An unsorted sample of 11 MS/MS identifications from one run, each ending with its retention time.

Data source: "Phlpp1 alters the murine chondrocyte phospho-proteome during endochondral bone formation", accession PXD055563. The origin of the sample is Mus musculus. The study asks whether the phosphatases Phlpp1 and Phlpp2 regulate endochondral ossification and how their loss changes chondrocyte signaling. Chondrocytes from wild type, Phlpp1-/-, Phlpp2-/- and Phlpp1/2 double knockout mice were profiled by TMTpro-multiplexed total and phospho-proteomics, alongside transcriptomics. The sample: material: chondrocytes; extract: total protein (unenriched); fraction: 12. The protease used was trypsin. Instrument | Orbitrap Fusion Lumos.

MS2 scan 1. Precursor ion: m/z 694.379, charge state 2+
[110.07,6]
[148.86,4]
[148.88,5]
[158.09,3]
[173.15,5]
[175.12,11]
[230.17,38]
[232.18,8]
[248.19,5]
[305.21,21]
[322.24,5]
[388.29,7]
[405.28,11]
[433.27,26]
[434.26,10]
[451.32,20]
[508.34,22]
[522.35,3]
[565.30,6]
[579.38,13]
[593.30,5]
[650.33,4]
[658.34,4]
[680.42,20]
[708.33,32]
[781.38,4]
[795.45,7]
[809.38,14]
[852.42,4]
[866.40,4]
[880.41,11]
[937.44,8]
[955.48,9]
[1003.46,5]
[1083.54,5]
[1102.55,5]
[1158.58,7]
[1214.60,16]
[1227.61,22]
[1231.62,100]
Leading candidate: (+304.21)-QC(+57.02)DTAGK(+304.21) - 99%
Peak labels: intact tag (305.21); a1 (405.28); b1 (433.27); y1 (451.32); y2 (508.34); a2 (565.30); y3 (579.38); b2 (593.30); y4 (680.42); b3 (708.33); a4 (781.38); y5 (795.45); b4 (809.38); a5 (852.42); b5 (880.41); b6 (937.44); y6 (955.48)
tR = 32.7 min

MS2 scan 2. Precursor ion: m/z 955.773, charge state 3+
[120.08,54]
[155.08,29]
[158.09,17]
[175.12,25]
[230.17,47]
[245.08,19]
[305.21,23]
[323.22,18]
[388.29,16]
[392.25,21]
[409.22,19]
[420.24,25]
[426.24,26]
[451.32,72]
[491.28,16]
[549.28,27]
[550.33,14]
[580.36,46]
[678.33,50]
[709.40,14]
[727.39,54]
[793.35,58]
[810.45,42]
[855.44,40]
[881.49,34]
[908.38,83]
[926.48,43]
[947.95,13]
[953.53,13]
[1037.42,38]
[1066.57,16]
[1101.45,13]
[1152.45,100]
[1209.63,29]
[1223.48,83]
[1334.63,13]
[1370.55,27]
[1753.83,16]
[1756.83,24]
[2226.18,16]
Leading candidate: (+304.21)-DEEDDEDAFSDNINAATEEK(+304.21) - 99%
Peak labels: imm F (120.08); internal ED (245.08); intact tag (305.21); a1 (392.25); b1 (420.24); y1 (451.32); b2 (549.28); y2 (580.36); b3 (678.33); y3 (709.40); b4 (793.35); y4 (810.45); y5 (881.49); b5 (908.38); b6 (1037.42); y7 (1066.57); b7 (1152.45); b8 (1223.48); b9 (1370.55)
tR = 76.7 min

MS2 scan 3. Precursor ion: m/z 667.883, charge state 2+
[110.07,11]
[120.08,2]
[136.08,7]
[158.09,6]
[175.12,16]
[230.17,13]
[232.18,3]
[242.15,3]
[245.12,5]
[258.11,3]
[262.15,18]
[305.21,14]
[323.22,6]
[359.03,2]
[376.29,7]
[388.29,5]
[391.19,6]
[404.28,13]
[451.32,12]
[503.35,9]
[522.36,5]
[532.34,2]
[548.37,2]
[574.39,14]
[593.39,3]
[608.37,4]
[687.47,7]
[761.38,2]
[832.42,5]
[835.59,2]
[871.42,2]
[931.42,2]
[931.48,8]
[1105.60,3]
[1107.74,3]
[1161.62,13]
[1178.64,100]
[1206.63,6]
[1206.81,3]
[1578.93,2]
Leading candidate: (+304.21)-VVALQEESR - 99%
Peak labels: y1-NH3 (158.09); y1 (175.12); y2-NH3 (245.12); y2 (262.15); intact tag (305.21); a1 (376.29); y3 (391.19); b1 (404.28); b2 (503.35); b3 (574.39); b4 (687.47); y6 (761.38); y7 (832.42); y8 (931.48)
tR = 60.2 min

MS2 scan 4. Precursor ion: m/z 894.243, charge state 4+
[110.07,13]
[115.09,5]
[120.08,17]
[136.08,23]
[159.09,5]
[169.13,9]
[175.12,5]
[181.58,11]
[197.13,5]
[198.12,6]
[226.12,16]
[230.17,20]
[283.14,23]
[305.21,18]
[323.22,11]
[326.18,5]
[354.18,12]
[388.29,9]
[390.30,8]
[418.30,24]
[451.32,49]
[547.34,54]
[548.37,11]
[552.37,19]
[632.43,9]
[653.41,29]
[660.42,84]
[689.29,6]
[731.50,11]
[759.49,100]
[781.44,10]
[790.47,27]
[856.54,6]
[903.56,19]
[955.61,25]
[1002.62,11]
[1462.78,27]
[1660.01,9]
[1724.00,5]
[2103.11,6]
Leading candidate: (+304.21)-LELVPVPQGAYGDFYVGDAYLVLHTTK(+304.21) - 99%
Peak labels: imm H (110.07); imm F (120.08); imm Y (136.08); internal VP-CO (169.13); internal VP (197.13); internal PQ-CO (198.12); internal PQ (226.12); internal PQG (283.14); intact tag (305.21); internal PQGA (354.18); a1 (390.30); b1 (418.30); y1 (451.32); b2 (547.34); y2 (552.37); a3 (632.43); y3 (653.41); b3 (660.42); a4 (731.50); b4 (759.49); y4 (790.47); b5 (856.54); y5 (903.56); b6 (955.61); y6 (1002.62); y16 (2103.11)
tR = 122.6 min

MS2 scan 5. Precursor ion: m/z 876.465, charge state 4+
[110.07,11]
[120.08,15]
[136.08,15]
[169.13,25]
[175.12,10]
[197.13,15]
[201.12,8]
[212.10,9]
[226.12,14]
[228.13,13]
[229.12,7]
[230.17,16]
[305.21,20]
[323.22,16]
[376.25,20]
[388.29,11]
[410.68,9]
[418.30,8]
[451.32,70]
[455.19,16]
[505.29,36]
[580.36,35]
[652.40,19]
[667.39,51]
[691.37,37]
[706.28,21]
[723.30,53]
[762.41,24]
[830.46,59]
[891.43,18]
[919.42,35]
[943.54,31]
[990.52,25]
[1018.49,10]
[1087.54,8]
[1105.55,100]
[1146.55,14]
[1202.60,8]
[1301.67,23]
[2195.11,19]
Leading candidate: (+304.21)-AEWADIDPVPQNDGPNPVVQIIYSEK(+304.21) - 99%
Peak labels: imm Y (136.08); internal PV-CO (169.13); internal PV (197.13); internal DI-CO (201.12); internal PN (212.10); internal PQ (226.12); internal VQ (228.13); internal DI (229.12); intact tag (305.21); b1 (376.25); y1 (451.32); internal PQND (455.19); b2 (505.29); y2 (580.36); y3 (667.39); b3 (691.37); b4 (762.41); y4 (830.46); y5 (943.54); b6 (990.52); b7-H2O (1087.54); b7 (1105.55); b8 (1202.60); b9 (1301.67)
tR = 120.9 min

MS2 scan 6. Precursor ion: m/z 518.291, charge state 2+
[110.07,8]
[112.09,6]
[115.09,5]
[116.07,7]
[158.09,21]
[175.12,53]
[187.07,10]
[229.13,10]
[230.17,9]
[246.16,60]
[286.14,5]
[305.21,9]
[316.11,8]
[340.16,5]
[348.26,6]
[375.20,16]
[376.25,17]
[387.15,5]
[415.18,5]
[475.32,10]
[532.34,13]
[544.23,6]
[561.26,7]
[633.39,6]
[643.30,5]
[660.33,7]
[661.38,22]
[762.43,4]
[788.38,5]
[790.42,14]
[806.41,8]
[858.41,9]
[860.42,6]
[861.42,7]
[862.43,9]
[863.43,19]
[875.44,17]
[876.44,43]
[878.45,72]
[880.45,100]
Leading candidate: (+304.21)-AVGEEAR - 99%
Peak labels: imm R-NH3 (112.09); y1-NH3 (158.09); y1 (175.12); internal GE (187.07); y2-NH3 (229.13); y2 (246.16); internal VGE (286.14); intact tag (305.21); internal GEE (316.11); a1 (348.26); y3 (375.20); b1 (376.25); internal GEEA (387.15); internal VGEE (415.18); b2 (475.32); b3 (532.34); y5-NH3 (544.23); y5 (561.26); a4 (633.39); y6-NH3 (643.30); y6 (660.33); b4 (661.38); a5 (762.43); b5 (790.42)
tR = 27.4 min

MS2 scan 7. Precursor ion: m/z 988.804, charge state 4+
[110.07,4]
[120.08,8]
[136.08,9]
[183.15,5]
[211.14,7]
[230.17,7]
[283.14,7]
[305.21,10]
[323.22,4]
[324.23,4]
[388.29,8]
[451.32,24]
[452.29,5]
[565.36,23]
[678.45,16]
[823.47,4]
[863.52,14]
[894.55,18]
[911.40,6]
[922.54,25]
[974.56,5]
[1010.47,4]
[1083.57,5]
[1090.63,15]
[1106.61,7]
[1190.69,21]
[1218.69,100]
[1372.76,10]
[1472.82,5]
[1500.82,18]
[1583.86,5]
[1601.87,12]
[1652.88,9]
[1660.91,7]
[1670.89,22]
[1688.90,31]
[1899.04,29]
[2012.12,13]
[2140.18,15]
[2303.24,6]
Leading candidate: (+304.21)-RFQSVPAQPGQTSPLLQYFGILLDQGQLNK(+304.21) - 99%
Peak labels: imm F (120.08); imm Y (136.08); internal PL-CO (183.15); internal PL (211.14); internal QPG (283.14); intact tag (305.21); internal PLL (324.23); y1 (451.32); internal PLLQ (452.29); y2 (565.36); y3 (678.45); b4 (823.47); y5 (863.52); a5 (894.55); b5 (922.54); y6-NH3 (974.56); b7 (1090.63); y7 (1106.61); a8 (1190.69); b8 (1218.69); b10 (1372.76); a11 (1472.82); b11 (1500.82); b12-H2O (1583.86); b12 (1601.87); a13 (1660.91); b13-H2O (1670.89); b13 (1688.90); b15 (1899.04); b16 (2012.12); b17 (2140.18); b18 (2303.24)
tR = 127.8 min

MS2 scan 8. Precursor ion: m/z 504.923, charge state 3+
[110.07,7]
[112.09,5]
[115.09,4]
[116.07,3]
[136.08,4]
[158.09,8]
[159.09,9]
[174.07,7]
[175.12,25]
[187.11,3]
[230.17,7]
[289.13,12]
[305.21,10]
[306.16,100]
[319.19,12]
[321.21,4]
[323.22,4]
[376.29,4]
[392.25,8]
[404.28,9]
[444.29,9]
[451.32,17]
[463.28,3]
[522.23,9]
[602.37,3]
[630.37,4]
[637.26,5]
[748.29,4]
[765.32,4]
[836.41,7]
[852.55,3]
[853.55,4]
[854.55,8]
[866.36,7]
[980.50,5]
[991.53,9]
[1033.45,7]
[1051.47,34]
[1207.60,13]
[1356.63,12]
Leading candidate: (+304.21)-RWTQDTDMR - 99%
Peak labels: imm R-NH3 (112.09); y1-NH3 (158.09); imm W (159.09); y1 (175.12); y2-NH3 (289.13); intact tag (305.21); y2 (306.16); y4 (522.23); b2-NH3 (630.37); y5 (637.26); y6-NH3 (748.29); y6 (765.32); y7 (866.36); b5 (991.53); b7 (1207.60)
tR = 44.2 min

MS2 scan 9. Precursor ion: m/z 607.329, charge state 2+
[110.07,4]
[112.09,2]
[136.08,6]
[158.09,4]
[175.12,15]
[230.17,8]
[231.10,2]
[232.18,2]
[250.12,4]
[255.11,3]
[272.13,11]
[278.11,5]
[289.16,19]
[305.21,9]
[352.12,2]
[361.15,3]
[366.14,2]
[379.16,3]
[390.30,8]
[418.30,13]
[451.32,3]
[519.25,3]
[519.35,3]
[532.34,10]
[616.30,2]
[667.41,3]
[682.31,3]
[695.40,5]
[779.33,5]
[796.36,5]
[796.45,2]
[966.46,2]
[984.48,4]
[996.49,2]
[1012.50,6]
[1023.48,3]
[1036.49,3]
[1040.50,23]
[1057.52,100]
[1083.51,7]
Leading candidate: (+304.21)-INYTENR - 99%
Peak labels: imm R-NH3 (112.09); imm Y (136.08); y1-NH3 (158.09); y1 (175.12); y2-NH3 (272.13); y2 (289.16); intact tag (305.21); internal NYT-H2O (361.15); internal NYT (379.16); a1 (390.30); b1 (418.30); y4 (519.25); b2 (532.34); a3 (667.41); y5 (682.31); b3 (695.40); y6-NH3 (779.33); y6 (796.36); b4 (796.45)
tR = 44.3 min

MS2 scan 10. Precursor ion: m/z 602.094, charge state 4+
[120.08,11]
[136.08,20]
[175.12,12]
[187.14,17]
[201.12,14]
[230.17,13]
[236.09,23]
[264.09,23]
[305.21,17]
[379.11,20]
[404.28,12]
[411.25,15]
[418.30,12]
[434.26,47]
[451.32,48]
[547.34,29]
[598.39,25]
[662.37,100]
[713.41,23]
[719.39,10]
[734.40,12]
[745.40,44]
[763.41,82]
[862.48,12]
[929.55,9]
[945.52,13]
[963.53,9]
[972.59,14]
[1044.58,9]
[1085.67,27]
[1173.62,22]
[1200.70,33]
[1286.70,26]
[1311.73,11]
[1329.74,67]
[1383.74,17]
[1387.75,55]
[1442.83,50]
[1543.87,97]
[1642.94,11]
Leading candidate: (+304.21)-ELDTVTLEDIK(+304.21)EHVR - 99%
Peak labels: y1 (175.12); internal TV (201.12); intact tag (305.21); y3 (411.25); b1 (434.26); b2 (547.34); b3 (662.37); b4-H2O (745.40); b4 (763.41); b5 (862.48); b6-H2O (945.52); b6 (963.53); y5 (972.59); y6 (1085.67); y7 (1200.70); y8-H2O (1311.73); y8 (1329.74); y9 (1442.83); y10 (1543.87); y11 (1642.94)
tR = 94.6 min

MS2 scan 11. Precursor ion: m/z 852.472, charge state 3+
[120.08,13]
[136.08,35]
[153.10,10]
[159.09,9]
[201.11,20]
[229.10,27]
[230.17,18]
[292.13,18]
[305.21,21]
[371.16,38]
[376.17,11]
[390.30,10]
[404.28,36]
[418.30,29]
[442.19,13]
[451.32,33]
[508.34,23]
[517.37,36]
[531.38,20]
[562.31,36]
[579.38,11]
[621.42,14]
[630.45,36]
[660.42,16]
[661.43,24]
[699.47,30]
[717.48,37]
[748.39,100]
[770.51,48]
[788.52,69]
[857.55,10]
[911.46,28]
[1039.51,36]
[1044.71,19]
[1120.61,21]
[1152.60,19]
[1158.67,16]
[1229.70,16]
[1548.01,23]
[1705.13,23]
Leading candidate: (+304.21)-DAAWYQLLVAPLSEDQK(+304.21) - 99%
Peak labels: imm Y (136.08); imm W (159.09); intact tag (305.21); y1 (451.32); b3 (562.31); y2 (579.38); b4 (748.39); b5 (911.46); b6 (1039.51); y7 (1120.61); b7 (1152.60)
tR = 124.6 min